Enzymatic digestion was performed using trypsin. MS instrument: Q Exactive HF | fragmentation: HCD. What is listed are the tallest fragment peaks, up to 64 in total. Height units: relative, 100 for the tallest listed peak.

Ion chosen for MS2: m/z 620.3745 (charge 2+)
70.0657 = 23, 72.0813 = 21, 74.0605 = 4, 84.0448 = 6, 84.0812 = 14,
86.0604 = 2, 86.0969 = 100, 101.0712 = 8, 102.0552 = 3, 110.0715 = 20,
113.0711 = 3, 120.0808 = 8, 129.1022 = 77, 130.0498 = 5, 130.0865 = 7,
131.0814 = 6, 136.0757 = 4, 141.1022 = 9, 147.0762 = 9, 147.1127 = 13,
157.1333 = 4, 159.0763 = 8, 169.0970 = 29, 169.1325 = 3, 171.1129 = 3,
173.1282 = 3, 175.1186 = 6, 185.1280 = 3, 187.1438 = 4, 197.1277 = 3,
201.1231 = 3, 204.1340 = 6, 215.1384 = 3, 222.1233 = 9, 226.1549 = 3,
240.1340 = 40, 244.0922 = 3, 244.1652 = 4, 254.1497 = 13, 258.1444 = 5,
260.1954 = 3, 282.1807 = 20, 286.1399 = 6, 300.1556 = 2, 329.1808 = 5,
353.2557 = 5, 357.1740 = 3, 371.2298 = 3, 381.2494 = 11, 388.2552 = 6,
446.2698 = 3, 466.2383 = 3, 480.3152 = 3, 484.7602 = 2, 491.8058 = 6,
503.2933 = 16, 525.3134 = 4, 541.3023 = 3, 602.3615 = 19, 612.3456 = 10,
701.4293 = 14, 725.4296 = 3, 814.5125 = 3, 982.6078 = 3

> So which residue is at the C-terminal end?
Arginine, i.e. R.

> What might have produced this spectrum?
EKPAIVVGTLGR (almost certain)

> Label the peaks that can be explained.
70.0657 -> imm(P), 72.0813 -> imm(V), 74.0605 -> imm(T), 84.0448 -> imm(E-H2O), 84.0812 -> imm(K-NH3), 86.0969 -> imm(L/I), 102.0552 -> a1, 131.0814 -> GT-CO internal, 141.1022 -> PA-CO internal, 157.1333 -> AI-CO internal, 159.0763 -> GT internal, 169.0970 -> PA internal, 171.1129 -> LG internal, 175.1186 -> y1, 185.1280 -> AI internal, 187.1438 -> TL-CO internal, 197.1277 -> TL-H2O internal, 215.1384 -> TL internal, 226.1549 -> KP internal, 240.1340 -> b2-H2O, 258.1444 -> b2, 282.1807 -> PAI internal, 329.1808 -> GTLG internal, 371.2298 -> VGTL internal, 381.2494 -> PAIV internal, 446.2698 -> y4, 480.3152 -> PAIVV internal, 491.8058 -> y10++, 503.2933 -> y5, 602.3615 -> y6, 701.4293 -> y7, 814.5125 -> y8, 982.6078 -> y10

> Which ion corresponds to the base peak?
m/z 86.0969 is labelled imm(L/I), which refers to the immonium ion of leucine or isoleucine.

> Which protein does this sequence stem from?
Superfamily II DNA and RNA helicase (SrmB) (R53137_KAKDMLNK_01296, A0ABM9MZA0), residues 112 to 123 (not unique: other genes encoding it, 1).

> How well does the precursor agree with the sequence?
The m/z calculates to 620.3746, so the error is -0.2 ppm.